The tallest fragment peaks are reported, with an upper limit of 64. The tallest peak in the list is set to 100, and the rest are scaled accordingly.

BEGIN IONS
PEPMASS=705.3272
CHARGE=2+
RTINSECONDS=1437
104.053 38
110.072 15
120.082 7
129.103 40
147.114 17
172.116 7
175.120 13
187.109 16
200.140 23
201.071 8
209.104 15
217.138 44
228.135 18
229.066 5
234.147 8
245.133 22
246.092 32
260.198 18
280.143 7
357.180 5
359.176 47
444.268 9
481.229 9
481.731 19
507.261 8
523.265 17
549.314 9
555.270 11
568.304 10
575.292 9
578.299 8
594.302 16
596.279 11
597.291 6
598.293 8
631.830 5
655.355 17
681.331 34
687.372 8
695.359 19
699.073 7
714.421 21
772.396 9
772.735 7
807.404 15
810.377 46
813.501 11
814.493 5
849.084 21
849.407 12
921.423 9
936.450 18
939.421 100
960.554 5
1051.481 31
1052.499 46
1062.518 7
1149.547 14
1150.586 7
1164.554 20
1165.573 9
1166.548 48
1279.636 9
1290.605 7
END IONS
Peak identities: 147.11: y1, 234.15: y2, 507.26: y4, 578.30: y5, 807.40: y7, 936.45: y8, 1051.48: y9, 1164.55: y10, 246.09: b2, 359.18: b3, 129.10: y1-18, 229.07: b2-17, 104.05: Imm-M
Best hit: MNLDETQASWSK
Conf.: 99%
Next best: none
PTMs: none | Chemical formula: C59H92N16O22S | Calculated monoisotopic mass: 1408.6293 Da | Matched intensity: 26% | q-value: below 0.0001 | Protein: IS1634 family transposase (GFC01_14355, A0A6N7IW89) | Residues: 68-79 | Observed mass: 1408.640 Da | Residues whose order the peaks leave open: M1-N2, T6-Q7, S9-W10

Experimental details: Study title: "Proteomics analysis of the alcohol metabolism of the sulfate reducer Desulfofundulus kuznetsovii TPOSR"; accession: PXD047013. Organism of origin: Desulfofundulus sp. TPOSR. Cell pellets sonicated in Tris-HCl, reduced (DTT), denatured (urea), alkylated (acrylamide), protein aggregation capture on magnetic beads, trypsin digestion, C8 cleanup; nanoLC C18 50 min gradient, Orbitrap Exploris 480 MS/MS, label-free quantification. Proteins were subjected to digestion with trypsin. The measurements used Orbitrap Exploris 480 as the mass spectrometer and HCD for fragmentation.